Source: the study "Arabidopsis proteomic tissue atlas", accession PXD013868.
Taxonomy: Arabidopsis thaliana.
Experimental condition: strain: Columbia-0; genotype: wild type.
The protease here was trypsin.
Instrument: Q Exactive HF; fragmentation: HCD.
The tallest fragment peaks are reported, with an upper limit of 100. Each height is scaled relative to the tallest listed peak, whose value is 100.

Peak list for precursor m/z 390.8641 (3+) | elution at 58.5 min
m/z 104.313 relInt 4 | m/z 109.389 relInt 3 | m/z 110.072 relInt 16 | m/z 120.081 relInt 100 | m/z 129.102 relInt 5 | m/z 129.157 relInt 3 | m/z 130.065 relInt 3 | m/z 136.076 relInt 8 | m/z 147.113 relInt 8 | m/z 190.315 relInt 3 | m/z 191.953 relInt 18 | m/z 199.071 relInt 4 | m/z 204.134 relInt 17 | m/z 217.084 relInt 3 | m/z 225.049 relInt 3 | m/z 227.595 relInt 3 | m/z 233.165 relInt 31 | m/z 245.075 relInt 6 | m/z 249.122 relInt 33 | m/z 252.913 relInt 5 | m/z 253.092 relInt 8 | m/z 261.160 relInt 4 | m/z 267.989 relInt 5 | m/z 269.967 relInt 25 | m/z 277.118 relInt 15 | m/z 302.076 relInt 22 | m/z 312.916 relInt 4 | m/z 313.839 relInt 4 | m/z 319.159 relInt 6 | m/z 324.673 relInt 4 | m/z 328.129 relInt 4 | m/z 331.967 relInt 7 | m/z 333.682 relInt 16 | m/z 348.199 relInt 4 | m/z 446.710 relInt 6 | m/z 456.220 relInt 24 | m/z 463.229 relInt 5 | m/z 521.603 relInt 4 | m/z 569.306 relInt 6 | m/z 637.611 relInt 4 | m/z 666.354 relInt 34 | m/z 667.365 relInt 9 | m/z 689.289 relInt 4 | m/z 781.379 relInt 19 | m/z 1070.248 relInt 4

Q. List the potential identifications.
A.
* LFEDPLHDGK, near certain

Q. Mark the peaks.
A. y_1 (147.113), y_2 (204.134), y_3 (319.159), y_4 (456.220), y_5 (569.306), y_6 (666.354), y_6²⁺ (333.682), y_7 (781.379), b_2 (261.160), y_1-H2O (129.102), y_6-H2O²⁺ (324.673), y_8-H2O²⁺ (446.710), a_2 (233.165), internal-ED-CO (217.084), internal-ED (245.075), internal-FE-CO (249.122), internal-HD (253.092), internal-FE (277.118), internal-DPLH (463.229), immonium H (110.072), immonium F (120.081)